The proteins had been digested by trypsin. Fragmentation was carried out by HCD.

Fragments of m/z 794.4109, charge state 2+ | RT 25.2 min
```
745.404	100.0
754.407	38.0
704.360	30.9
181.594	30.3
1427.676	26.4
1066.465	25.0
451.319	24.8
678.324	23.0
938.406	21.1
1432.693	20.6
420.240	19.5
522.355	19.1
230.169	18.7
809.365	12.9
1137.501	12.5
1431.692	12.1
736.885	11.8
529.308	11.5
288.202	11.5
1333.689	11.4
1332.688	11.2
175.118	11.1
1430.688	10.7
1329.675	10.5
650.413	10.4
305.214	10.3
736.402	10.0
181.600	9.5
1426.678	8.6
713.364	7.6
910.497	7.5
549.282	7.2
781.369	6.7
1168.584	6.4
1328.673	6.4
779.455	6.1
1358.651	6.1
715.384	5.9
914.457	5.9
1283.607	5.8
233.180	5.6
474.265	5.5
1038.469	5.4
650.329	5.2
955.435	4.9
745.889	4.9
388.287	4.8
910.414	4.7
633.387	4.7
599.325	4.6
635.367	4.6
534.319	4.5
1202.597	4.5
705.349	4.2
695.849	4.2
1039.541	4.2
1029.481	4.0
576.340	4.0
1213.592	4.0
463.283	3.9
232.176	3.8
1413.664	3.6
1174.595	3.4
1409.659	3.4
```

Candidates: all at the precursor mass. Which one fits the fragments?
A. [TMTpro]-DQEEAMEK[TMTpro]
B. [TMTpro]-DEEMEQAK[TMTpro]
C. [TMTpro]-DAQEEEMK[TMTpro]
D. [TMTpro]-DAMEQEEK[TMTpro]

Answer: B

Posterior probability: 0.99
What each peak is:
cleaved tag	305.214
b1+	420.240
y1+	451.319
y2+	522.355
b2+	549.282
y3-NH3+	633.387
a3+	650.329
y3+	650.413
b3+	678.324
y4+	779.455
a4+	781.369
b4+	809.365
a5+	910.414
y5+	910.497
b5+	938.406
a6+	1038.469
y6+	1039.541
b6+	1066.465
b7+	1137.501
y7+	1168.584